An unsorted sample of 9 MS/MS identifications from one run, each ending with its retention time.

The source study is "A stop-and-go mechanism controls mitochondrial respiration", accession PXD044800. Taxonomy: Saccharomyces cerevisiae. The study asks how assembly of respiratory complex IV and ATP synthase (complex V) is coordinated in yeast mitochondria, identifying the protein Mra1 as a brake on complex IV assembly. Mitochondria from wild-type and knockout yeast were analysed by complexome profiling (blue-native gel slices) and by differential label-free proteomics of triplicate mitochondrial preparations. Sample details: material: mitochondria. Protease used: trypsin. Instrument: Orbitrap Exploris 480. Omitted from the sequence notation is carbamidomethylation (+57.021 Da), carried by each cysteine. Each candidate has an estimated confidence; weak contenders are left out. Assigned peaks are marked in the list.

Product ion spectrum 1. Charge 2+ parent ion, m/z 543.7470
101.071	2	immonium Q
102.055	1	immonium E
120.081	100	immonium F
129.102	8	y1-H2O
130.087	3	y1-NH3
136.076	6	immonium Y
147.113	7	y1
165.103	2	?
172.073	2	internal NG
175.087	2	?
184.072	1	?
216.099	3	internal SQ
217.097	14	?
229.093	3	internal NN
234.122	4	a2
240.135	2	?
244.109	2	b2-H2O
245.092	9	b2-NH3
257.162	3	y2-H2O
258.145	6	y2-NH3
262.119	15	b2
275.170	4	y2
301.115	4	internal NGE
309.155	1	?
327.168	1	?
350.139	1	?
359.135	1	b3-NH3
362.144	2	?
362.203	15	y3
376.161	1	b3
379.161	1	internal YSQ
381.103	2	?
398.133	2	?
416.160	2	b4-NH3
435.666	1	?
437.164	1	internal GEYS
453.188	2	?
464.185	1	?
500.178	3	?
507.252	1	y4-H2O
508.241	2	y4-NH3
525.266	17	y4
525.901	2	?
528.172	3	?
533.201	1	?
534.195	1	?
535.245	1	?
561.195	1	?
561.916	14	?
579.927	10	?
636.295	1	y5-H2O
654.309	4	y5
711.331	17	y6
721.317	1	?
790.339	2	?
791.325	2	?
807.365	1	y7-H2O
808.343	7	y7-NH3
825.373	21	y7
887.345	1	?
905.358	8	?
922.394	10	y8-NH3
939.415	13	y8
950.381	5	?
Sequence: FNNGEYSQK (confidence 99%)
Recorded at 35.5 min

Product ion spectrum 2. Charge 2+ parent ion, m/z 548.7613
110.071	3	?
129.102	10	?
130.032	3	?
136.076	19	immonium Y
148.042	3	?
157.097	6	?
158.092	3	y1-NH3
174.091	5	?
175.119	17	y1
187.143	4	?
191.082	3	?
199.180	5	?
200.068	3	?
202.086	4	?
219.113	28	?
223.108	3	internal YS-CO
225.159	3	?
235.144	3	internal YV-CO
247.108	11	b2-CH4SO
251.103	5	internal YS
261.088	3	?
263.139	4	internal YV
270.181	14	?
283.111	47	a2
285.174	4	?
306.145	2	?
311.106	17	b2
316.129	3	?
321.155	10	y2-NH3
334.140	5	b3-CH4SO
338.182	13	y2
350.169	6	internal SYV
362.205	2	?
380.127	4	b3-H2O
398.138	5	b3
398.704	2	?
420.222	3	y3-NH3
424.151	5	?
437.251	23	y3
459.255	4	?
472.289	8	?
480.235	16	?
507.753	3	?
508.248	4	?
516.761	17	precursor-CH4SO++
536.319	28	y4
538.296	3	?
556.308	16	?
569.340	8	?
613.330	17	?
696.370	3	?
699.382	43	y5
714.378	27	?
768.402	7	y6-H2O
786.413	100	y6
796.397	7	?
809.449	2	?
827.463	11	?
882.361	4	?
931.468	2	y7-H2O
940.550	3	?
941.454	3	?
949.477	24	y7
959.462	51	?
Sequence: M(ox)YSYVVYR (confidence 99%)
Probably mixed in: GVLLTGPPGTGK, 2+, precursor 548.82. Ions: b2 157.097, b3 270.181, y4 362.205, y5 459.255, y6 556.308, y7 613.330, y8 714.378, y9 827.463, y10 940.550
Recorded at 74.7 min

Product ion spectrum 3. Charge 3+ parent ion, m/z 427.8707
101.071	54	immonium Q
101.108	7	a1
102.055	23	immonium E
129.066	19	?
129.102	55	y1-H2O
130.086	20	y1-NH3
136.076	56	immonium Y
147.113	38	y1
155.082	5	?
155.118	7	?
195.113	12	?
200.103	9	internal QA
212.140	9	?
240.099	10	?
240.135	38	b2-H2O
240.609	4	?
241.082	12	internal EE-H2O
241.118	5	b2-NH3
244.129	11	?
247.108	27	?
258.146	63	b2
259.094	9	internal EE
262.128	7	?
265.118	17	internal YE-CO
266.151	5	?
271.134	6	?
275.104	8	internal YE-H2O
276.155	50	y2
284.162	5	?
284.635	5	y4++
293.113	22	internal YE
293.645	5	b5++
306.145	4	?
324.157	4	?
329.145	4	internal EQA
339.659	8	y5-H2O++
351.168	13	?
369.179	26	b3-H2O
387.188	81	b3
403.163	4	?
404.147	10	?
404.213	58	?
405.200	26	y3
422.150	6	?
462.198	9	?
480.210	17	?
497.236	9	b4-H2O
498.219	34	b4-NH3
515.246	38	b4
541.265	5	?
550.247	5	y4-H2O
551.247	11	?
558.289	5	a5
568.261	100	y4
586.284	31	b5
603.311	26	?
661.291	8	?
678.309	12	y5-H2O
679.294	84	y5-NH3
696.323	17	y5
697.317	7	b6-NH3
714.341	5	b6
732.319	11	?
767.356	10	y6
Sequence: KEEQAQYEEK (confidence 99%)
Recorded at 22.3 min

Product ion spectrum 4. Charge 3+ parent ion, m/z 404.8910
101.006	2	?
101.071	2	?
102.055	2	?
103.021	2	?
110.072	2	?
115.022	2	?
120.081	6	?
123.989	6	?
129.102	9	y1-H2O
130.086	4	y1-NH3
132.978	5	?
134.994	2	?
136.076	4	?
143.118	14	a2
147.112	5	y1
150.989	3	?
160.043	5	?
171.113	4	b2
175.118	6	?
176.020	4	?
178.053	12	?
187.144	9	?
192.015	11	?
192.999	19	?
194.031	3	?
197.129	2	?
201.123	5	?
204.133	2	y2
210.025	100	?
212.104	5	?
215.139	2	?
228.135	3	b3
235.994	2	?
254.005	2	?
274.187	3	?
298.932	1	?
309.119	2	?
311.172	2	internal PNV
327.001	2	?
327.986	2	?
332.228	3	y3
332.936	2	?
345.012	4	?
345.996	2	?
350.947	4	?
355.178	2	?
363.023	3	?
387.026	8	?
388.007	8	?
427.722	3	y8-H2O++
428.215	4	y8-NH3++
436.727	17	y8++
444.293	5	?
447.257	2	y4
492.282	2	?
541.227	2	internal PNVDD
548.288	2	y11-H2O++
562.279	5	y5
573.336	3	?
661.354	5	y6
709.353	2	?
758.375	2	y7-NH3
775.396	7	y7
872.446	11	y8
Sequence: VAGLPNVDDKGK (confidence 99%)
Recorded at 59.2 min

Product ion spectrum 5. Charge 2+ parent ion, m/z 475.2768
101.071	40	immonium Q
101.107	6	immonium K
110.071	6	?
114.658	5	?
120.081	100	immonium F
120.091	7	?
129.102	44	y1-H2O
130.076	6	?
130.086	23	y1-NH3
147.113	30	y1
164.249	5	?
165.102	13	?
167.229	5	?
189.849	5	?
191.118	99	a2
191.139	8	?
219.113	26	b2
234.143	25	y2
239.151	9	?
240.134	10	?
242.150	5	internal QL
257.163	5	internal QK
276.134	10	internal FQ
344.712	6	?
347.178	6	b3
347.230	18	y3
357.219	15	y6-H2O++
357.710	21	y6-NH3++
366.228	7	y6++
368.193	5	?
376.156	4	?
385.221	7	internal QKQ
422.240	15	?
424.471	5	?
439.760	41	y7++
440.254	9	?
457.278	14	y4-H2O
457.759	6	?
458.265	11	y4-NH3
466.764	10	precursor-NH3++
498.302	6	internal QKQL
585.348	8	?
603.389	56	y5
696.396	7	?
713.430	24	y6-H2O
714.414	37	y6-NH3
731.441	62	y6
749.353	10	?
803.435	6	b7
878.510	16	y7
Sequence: AFQKQLSK (confidence 99%)
Recorded at 30.3 min

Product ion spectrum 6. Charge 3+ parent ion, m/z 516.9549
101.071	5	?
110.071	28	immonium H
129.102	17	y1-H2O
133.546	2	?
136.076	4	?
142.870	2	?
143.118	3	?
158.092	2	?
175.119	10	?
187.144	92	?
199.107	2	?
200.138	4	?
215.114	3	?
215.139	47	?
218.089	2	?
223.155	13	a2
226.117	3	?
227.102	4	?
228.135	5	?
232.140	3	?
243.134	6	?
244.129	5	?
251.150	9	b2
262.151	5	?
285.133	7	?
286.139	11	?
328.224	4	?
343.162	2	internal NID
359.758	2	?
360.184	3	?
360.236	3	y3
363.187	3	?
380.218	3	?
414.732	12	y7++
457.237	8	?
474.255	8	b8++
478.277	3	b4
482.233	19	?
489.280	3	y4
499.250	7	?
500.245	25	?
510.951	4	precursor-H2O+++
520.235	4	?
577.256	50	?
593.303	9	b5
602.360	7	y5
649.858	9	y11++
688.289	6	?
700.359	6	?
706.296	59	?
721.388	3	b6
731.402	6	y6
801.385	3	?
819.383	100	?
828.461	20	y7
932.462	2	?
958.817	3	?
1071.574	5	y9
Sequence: HINIDKPELEGRK (confidence 99%)
Probably mixed in: TLLEGEESR, 2+, precursor 517.26. Ions: y1 175.119, b2 215.139, y2 262.151, b3 328.224, y4 520.235, y5 577.256, y6 706.296, y7 819.383, y8 932.462
Recorded at 54.7 min

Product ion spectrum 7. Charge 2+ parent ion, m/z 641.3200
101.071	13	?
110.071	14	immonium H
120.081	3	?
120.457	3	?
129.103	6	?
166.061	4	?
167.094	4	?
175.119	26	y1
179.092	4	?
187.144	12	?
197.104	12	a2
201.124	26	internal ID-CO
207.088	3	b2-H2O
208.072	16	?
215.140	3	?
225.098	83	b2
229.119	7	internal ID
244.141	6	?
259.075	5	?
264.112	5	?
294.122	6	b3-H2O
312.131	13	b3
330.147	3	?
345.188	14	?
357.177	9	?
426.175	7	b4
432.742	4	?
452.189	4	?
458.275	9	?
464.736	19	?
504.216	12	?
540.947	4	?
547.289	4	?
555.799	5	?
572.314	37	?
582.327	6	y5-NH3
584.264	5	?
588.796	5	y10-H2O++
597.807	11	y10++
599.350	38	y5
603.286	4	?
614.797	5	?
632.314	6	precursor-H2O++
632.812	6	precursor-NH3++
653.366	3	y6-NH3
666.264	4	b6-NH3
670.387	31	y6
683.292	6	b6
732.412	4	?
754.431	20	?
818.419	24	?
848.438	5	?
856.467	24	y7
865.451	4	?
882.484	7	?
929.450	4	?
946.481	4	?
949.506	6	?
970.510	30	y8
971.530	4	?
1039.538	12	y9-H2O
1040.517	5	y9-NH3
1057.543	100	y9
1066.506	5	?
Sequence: SHSNWAPVIDR (confidence 99%)
Recorded at 73.1 min

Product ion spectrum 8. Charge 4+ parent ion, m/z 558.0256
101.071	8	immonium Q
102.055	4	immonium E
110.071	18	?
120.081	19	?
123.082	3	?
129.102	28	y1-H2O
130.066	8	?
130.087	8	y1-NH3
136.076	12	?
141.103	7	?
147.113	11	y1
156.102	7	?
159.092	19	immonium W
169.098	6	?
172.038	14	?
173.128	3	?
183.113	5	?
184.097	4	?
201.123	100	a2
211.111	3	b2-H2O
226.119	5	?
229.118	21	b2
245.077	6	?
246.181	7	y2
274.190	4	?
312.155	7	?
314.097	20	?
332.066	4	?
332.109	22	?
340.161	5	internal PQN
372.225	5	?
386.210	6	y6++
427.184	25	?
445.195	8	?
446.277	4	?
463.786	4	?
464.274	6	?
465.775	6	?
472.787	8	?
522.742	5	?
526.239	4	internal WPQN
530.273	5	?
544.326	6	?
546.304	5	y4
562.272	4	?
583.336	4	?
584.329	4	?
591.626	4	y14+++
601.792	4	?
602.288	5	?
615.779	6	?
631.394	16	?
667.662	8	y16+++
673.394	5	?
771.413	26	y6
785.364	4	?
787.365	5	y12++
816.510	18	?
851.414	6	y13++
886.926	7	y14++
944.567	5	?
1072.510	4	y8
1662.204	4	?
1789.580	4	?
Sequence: DIDLAKDEEKDWPQNWVK (confidence 99%)
Recorded at 113.3 min

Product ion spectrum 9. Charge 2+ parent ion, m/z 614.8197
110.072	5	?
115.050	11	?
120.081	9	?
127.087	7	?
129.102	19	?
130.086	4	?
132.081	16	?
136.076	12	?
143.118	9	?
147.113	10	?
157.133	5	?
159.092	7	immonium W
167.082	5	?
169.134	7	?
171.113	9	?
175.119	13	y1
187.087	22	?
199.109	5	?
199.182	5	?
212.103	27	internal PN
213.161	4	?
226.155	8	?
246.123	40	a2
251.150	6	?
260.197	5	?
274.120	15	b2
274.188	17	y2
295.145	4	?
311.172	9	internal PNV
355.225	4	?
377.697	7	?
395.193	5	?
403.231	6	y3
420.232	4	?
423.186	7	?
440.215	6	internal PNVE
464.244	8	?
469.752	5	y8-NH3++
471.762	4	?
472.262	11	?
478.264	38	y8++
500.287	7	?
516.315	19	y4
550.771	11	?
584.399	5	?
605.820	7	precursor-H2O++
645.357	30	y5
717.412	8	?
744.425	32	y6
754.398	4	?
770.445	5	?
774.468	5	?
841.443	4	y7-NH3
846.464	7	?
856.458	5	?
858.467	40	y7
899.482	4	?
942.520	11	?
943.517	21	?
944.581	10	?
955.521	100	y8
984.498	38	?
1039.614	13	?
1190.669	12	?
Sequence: SWPNVEIEVR (confidence 99%)
Recorded at 106.2 min